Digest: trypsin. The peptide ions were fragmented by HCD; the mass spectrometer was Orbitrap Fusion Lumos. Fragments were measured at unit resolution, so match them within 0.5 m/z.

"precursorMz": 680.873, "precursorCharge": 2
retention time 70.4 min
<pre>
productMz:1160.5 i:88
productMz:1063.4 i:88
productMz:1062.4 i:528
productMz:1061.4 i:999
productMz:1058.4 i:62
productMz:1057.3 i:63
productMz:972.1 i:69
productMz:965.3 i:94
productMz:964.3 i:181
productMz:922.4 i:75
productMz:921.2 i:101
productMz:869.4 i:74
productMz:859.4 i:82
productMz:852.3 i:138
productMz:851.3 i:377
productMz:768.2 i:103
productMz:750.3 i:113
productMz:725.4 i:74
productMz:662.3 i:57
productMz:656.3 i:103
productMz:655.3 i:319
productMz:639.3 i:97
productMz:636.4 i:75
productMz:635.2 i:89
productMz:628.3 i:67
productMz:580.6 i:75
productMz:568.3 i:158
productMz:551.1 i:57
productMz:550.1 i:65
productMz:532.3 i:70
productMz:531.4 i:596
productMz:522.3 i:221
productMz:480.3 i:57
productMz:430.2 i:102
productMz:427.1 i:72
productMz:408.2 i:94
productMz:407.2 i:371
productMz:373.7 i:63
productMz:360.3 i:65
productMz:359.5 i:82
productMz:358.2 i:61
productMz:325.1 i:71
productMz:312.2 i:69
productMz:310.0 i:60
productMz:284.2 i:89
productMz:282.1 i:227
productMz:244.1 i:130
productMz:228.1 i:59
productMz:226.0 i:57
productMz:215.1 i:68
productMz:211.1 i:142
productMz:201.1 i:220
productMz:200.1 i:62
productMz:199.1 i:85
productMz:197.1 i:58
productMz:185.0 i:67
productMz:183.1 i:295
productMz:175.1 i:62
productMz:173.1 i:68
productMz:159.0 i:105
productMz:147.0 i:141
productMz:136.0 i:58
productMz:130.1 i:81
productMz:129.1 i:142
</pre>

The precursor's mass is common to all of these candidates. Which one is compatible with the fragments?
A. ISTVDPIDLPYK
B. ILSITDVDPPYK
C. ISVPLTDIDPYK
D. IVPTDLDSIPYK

C fits best.

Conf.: 0.99
Peak annotations:
129.1 y1-H2O
136.0 imm Y
147.0 y1
173.1 a2
183.1 b2-H2O
201.1 b2
282.1 b3-H2O
310.0 y2
407.2 y3
408.2 y3 isotope
522.3 y4
531.4 y9(2+)
635.2 y5
750.3 y6
851.3 y7
852.3 y7 isotope
964.3 y8
965.3 y8 isotope
1061.4 y9
1062.4 y9 isotope
1160.5 y10